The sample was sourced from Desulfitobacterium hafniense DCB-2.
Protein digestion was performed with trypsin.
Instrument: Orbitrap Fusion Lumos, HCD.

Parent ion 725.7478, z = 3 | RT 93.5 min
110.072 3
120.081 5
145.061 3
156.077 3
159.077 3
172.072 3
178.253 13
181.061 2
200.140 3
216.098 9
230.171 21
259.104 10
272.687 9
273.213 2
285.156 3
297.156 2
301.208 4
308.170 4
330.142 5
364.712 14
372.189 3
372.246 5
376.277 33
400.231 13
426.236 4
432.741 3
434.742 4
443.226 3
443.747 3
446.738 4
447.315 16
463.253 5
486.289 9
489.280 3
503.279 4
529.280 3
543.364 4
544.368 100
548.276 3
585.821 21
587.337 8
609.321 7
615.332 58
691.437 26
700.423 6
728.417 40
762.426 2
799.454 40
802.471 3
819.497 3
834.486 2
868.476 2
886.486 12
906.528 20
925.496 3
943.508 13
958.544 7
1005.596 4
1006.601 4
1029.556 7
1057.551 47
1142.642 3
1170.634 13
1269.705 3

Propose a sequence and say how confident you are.
[TMT6plex]-AANEIASGNLVSQFPAK[TMT6plex]
Conf.: 99%

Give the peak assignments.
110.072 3 none
120.081 5 immonium F
145.061 3 internal-SG
156.077 3 none
159.077 3 internal-AS
172.072 3 internal-GN
178.253 13 none
181.061 2 none
200.140 3 none
216.098 9 internal-SQ
230.171 21 intact tag
259.104 10 internal-SGN
272.687 9 y3(2+)
273.213 2 a1
285.156 3 internal-GNL
297.156 2 none
301.208 4 b1
308.170 4 none
330.142 5 internal-ASGN
364.712 14 none
372.189 3 internal-SGNL
372.246 5 b2
376.277 33 y1
400.231 13 none
426.236 4 none
432.741 3 none
434.742 4 none
443.226 3 none
443.747 3 none
446.738 4 none
447.315 16 y2
463.253 5 none
486.289 9 b3
489.280 3 none
503.279 4 none
529.280 3 none
543.364 4 none
544.368 100 y3
548.276 3 none
585.821 21 none
587.337 8 a4
609.321 7 none
615.332 58 b4
691.437 26 y4
700.423 6 a5
728.417 40 b5
762.426 2 none
799.454 40 b6
802.471 3 y5-17
819.497 3 y5
834.486 2 none
868.476 2 b7-18
886.486 12 b7
906.528 20 y6
925.496 3 b8-18
943.508 13 b8
958.544 7 none
1005.596 4 y7
1006.601 4 y7+i
1029.556 7 a9
1057.551 47 b9
1142.642 3 a10
1170.634 13 b10
1269.705 3 b11

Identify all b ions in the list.
b1, b2, b3, b4, b5, b6, b7, b8, b9, b10 and b11.